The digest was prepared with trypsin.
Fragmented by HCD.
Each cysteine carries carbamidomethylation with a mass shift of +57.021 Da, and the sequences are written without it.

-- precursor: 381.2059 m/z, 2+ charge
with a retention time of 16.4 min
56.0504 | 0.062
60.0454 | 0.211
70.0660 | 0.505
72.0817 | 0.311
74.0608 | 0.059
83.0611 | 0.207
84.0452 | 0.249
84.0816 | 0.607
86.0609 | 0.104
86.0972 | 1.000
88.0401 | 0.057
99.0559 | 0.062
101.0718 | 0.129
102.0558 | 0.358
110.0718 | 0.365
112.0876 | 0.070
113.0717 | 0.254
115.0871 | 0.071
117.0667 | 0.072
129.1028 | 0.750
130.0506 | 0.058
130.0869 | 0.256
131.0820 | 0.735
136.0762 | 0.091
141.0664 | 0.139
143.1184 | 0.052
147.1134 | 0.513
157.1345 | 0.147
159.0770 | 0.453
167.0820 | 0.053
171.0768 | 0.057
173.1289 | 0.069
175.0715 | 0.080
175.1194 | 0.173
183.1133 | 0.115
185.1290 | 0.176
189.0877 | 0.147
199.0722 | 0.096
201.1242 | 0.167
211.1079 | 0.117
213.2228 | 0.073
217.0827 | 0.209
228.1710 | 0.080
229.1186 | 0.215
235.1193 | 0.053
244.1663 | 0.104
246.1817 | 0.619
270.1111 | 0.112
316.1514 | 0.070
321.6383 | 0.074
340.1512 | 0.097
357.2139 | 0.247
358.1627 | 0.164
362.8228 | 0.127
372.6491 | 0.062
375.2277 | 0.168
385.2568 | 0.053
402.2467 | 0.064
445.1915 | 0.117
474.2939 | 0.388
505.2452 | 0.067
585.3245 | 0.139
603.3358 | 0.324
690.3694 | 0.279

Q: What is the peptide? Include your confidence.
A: ASEVEVK
Estimated probability: 99%
Other contenders: none

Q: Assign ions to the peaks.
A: 60.05 S immonium | 72.08 V immonium | 84.05 E-H2O immonium | 84.08 K-NH3 immonium | 102.06 E immonium | 129.10 y1-H2O | 130.09 y1-NH3 | 131.08 a2 | 141.07 b2-H2O | 147.11 y1 | 159.08 b2 | 228.17 y2-H2O | 246.18 y2 | 270.11 b3-H2O | 316.15 SEV internal | 340.15 EVE-H2O internal | 357.21 y3-H2O | 358.16 EVE internal | 375.23 y3 | 445.19 SEVE internal | 474.29 y4 | 585.32 y5-H2O | 603.34 y5 | 690.37 y6

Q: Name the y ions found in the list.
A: y1, y2, y3, y4, y5 and y6.